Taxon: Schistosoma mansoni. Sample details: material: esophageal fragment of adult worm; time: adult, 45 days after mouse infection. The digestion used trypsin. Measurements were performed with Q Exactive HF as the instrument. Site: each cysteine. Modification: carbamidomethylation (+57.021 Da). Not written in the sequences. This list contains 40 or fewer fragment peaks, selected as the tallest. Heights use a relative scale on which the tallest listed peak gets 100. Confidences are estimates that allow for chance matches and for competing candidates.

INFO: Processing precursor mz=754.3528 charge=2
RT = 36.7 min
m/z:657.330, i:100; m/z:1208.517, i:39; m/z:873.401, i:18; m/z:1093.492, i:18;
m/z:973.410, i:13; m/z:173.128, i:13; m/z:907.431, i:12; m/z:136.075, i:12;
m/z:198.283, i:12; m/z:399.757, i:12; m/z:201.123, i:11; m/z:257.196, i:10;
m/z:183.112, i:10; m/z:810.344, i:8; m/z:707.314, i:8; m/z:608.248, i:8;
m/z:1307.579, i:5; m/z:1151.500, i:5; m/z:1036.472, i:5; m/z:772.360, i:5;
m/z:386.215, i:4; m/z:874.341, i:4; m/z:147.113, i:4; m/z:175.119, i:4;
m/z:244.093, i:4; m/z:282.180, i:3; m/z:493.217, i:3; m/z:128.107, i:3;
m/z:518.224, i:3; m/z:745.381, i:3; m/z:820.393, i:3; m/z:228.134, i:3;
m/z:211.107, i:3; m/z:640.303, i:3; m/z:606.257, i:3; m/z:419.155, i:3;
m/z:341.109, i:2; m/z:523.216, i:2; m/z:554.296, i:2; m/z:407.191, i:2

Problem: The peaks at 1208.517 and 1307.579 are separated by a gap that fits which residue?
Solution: Between the peaks lies a gap of 99.062, matching valine (V), for which the residue mass is 99.068.

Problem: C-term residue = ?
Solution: That is arginine (R).

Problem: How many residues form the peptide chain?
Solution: 14 residues.

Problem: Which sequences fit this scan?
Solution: VTVDGYTDPSSPNR
Conf.: 0.99

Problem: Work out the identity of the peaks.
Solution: y6 at 657.330, y11 at 1208.517, y8 at 873.401, y10 at 1093.492, a2 at 173.128, Imm-Y at 136.075, b2 at 201.123, b2-18 at 183.112, y12 at 1307.579, y9 at 1036.472, y7 at 772.360, y3 at 386.215, y1 at 175.119, b3-18 at 282.180, y6-17 at 640.303

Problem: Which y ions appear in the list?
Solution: y1, y3, y6, y7, y8, y9, y10, y11 and y12.

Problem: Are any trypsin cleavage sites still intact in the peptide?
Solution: No.

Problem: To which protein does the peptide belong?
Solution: Mothers against decapentaplegic homolog (Smad4, Q6UEH7), residues 491 to 504.